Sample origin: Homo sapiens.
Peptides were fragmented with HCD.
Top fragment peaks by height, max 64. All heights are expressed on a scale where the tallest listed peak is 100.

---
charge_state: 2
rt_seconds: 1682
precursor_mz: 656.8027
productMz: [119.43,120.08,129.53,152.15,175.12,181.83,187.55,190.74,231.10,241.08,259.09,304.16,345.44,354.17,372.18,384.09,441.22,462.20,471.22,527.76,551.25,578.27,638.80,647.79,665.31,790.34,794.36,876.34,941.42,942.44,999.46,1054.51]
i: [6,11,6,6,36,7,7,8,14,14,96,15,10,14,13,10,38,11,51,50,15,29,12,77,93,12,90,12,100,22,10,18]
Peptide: EEIFESHHER (99%)
Chemical formula: C56H81N17O20 | Error: +4.9 ppm | Bond coverage: 8 of 9 | Protein: Probable guanine nucleotide exchange factor MCF2L2 (MCF2L2, Q86YR7) | Residues whose order the peaks leave open: none
Peak assignments: 120.08 -> imm(F) | 175.12 -> y1 | 231.10 -> a2 | 241.08 -> b2-H2O | 259.09 -> b2 | 304.16 -> y2 | 354.17 -> b3-H2O | 372.18 -> b3 | 441.22 -> y3 | 471.22 -> y7^2+ | 527.76 -> y8^2+ | 578.27 -> y4 | 647.79 -> prec-H2O^2+ | 665.31 -> y5 | 794.36 -> y6 | 941.42 -> y7 | 1054.51 -> y8